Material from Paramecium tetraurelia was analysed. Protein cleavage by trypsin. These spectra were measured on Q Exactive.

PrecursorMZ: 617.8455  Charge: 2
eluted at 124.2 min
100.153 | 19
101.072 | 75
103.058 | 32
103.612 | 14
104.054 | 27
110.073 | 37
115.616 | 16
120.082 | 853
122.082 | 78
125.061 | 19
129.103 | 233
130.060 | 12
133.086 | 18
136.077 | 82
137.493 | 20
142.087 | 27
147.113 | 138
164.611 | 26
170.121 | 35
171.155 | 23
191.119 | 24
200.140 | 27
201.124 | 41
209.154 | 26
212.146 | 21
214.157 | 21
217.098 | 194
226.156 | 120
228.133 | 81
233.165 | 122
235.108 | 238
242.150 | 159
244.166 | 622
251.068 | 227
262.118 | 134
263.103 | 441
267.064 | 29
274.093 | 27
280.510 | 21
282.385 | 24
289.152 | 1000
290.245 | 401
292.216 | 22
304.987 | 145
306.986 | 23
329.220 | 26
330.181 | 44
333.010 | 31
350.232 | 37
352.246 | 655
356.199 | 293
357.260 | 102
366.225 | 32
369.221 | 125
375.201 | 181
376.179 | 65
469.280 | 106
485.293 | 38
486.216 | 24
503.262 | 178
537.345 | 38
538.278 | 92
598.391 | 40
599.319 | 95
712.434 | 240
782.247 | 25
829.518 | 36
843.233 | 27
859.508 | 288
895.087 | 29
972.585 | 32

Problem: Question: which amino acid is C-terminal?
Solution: Lysine (K)

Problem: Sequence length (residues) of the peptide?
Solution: Residue count: 10.

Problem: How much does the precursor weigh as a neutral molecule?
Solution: Evaluating 2 × (m/z − 1.00728) gives 1233.676 Da.

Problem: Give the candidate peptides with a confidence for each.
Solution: FDIFNLQIPK (prob. 99%)

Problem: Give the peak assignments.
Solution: Q immonium (101.072); F immonium (120.082); y1-18 (129.103); y1 (147.113); y2-18 (226.156); a2 (235.108); y2 (244.166); b2 (263.103); int(IFN) (375.201); int(NLQI) (469.280); int(FNLQ) (503.262); y5 (598.391); y6 (712.434); y7 (859.508); y8 (972.585)

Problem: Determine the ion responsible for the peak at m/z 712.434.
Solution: The peak at m/z 712.434 is y6: the last 6 residues (NLQIPK), charge 1+.